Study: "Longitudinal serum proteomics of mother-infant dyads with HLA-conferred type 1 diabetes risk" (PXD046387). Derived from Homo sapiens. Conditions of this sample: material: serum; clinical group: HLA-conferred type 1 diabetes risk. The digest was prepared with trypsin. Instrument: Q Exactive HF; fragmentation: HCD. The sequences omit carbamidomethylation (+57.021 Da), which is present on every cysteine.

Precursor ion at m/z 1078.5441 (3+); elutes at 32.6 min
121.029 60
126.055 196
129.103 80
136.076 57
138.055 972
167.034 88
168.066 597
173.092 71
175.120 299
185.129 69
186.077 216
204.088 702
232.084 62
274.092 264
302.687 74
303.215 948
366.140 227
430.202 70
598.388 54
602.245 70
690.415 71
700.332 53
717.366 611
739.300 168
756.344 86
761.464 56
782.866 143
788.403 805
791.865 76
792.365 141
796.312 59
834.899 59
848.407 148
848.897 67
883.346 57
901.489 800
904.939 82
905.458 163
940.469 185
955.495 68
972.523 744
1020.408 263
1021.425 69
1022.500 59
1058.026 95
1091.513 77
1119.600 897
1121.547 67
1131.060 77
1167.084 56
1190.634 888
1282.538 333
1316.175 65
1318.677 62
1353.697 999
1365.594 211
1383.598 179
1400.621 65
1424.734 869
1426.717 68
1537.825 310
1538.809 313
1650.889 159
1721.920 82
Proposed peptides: {"TAQEGDHGSHVYTKALLAYAFALAGNQDKR via the M+1 peak": "near certain"}
Modified residues: none; Molecular formula: C142H218N42O45; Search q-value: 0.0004; Observed mass: 3232.610 Da (M+1 peak)
Peak annotations: [(175.120, "y1"), (303.215, "y2"), (717.366, "y6"), (788.403, "y7"), (901.489, "y8"), (972.523, "y9"), (1119.600, "y10"), (1190.634, "y11"), (1353.697, "y12"), (1424.734, "y13"), (1537.825, "y14"), (1650.889, "y15"), (1721.920, "y16"), (1316.175, "y24^2+"), (173.092, "b2"), (602.245, "b6"), (739.300, "b7"), (796.312, "b8"), (883.346, "b9"), (1020.408, "b10"), (1282.538, "b12"), (1383.598, "b13"), (756.344, "b14^2+"), (791.865, "b15^2+"), (848.407, "b16^2+"), (904.939, "b17^2+"), (940.469, "b18^2+"), (1131.060, "b21^2+"), (700.332, "y6-NH3"), (955.495, "y9-NH3"), (1365.594, "b13-H2O"), (782.866, "b15-H2O^2+"), (185.129, "internal-AL"), (136.076, "imm. Y"), (792.365, "b15^2+ isotope")]